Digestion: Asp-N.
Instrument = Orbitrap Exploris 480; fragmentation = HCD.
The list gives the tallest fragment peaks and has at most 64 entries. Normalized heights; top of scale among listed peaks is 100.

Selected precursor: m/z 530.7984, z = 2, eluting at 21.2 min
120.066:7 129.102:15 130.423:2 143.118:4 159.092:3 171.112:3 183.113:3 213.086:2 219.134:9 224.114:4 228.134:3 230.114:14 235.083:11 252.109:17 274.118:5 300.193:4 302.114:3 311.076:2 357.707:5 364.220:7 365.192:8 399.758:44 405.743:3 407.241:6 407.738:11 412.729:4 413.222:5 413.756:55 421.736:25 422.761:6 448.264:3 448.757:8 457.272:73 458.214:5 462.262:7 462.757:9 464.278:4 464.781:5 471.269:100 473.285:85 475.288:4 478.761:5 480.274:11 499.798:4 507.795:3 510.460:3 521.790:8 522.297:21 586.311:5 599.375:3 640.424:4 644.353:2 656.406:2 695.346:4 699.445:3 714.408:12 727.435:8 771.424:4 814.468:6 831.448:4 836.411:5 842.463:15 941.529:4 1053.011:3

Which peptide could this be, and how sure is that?
DWRKKGAVT
Conf.: near certain
Lower-ranked matches: n/a

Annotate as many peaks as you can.
120.066 y1, 143.118 internal AV-CO, 159.092 W immonium, 171.112 internal AV, 219.134 y2, 228.134 internal GAV, 274.118 a2, 302.114 b2, 357.707 b5++, 412.729 b7-H2O++, 413.222 b7-NH3++, 421.736 b7++, 457.272 y5-H2O, 458.214 b3, 462.262 b8-H2O++, 462.757 b8-NH3++, 464.278 y8-H2O++, 471.269 b8++, 473.285 y8++, 475.288 y5, 521.790 parent-H2O++, 586.311 b4, 599.375 internal WRKK, 714.408 b5, 771.424 b6, 814.468 a7, 842.463 b7, 941.529 b8

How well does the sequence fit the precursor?
Error in ppm: -0.3 (calculated m/z 530.7985).

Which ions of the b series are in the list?
b2, b3, b4, b5, b6, b7 and b8.

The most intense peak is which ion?
The annotation at m/z 471.269 is b8++, which stands for the first 8 residues (DWRKKGAV), charge 2+.

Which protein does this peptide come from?
Cathepsin L-like (LOC113506377, A0A7E5WWZ6), residues 129 to 137.